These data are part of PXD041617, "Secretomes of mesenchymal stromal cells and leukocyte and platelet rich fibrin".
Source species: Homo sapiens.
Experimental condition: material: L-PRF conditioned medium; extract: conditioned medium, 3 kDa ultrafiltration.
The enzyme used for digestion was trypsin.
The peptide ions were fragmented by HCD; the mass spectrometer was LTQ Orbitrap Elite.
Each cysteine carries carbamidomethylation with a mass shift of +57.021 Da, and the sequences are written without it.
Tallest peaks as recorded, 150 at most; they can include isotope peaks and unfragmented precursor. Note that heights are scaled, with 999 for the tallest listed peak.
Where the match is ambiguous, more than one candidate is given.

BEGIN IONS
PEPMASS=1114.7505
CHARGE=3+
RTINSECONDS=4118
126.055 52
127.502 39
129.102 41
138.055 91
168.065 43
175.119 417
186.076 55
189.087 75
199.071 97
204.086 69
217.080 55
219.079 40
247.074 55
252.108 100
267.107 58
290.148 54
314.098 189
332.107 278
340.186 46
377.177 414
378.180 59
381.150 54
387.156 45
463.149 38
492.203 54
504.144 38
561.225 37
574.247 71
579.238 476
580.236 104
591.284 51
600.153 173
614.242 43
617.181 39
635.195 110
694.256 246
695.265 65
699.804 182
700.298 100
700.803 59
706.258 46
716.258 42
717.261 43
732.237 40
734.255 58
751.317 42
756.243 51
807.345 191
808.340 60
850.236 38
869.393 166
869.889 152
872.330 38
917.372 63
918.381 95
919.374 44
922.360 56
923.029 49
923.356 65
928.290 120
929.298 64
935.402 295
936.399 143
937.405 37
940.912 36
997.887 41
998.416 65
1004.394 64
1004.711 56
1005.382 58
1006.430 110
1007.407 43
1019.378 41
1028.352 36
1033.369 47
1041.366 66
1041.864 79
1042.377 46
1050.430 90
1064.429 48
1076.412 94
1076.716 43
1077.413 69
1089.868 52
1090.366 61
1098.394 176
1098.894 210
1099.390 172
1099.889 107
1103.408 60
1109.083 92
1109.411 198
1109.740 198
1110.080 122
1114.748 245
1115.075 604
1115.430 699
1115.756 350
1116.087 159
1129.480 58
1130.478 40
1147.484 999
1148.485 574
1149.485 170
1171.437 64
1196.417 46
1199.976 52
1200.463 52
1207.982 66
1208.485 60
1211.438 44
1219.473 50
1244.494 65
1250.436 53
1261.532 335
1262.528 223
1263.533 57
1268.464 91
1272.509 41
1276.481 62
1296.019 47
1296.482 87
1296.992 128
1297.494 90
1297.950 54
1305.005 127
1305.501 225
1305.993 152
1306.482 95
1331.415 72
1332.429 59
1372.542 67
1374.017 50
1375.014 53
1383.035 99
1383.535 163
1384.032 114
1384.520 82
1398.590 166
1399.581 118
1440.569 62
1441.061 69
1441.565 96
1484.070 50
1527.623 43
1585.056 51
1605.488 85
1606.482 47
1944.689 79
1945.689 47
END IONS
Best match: DTDMDGVGDQCDNCPLEHNPDQLDSDSDR + a sodium ion in place of a proton (+21.982 Da) (site open)
Reliability: 0.90
Protein's organism: Homo sapiens | Measured neutral mass: 3341.230 Da
Assigned peaks: 1147.484: y10; 1115.075: precursor^3 M+1; 1148.485: y10 M+1; 579.238: y5; 175.119: y1; 377.177: y3; 1261.532: y11; 935.402: y8; 332.107: b3; 694.256: y6; 1114.748: precursor^3; 1305.501: y22^2 M+1; 1262.528: y11 M+1; 1098.894: b19^2 M+1; 1109.740: precursor-NH3^3 M+2; 1109.411: precursor-NH3^3 M+1; 807.345: y7; 314.098: b3-H2O; 699.804: y12^2; 1098.394: b19^2; 1099.390: b19^2 M+2; 1149.485: y10 M+2; 869.393: y15^2; 1398.590: y12; 1383.535: y24^2 M+1; 1305.993: y22^2 M+2; 869.889: y15^2 M+1; 936.399: y8 M+1; 1296.992: y22-NH3^2 M+1; 1305.005: y22^2; 1110.080: precursor-NH3^3 M+3; 928.290: b9; 1384.032: y24^2 M+2; 1006.430: y17^2; 635.195: b6; 1099.889: b19^2 M+3; 252.108: int HN; 1383.035: y24^2; 199.071: b2-H2O; 1441.565: y25^2 M+2; 918.381: y8-NH3; 1076.412: y28^3; 1109.083: precursor-NH3^3; 1268.464: b22^2; 1050.430: y9; 1297.494: y22-NH3^2 M+2; 1296.482: y22-NH3^2; 1605.488: b14; 1944.689: b17; 1041.864: b18^2 M+1; 189.087: a2; 1331.415: b12; 574.247: y10^2; 1441.061: y25^2 M+1; 1041.366: b18^2; 1207.982: y20^2; 695.265: y6 M+1; 1244.494: y11-NH3; 929.298: b9 M+1; 1440.569: y25^2; 1276.481: y21^2; 1090.366: b19-NH3^2 M+1; 1208.485: y20^2 M+1; 378.180: y3 M+1; 1332.429: b12 M+1; 1129.480: y10-H2O; 734.255: b7; 267.107: int EH; 1263.533: y11 M+2; 217.080: b2; 247.074: int DM; 290.148: y2; 381.150: int EHN; 492.203: y4; 1089.868: b19-NH3^2; 591.284: int PLEHN; 1374.017: b24-NH3^2; 1606.482: b14 M+1; 1945.689: b17 M+1; 340.186: int PLE; 1527.623: y13; 716.258: b7-H2O; 1130.478: y10-H2O M+1; 219.079: int DM-CO; 617.181: b6-H2O; 463.149: b4; 561.225: y5-H2O; 937.405: y8 M+2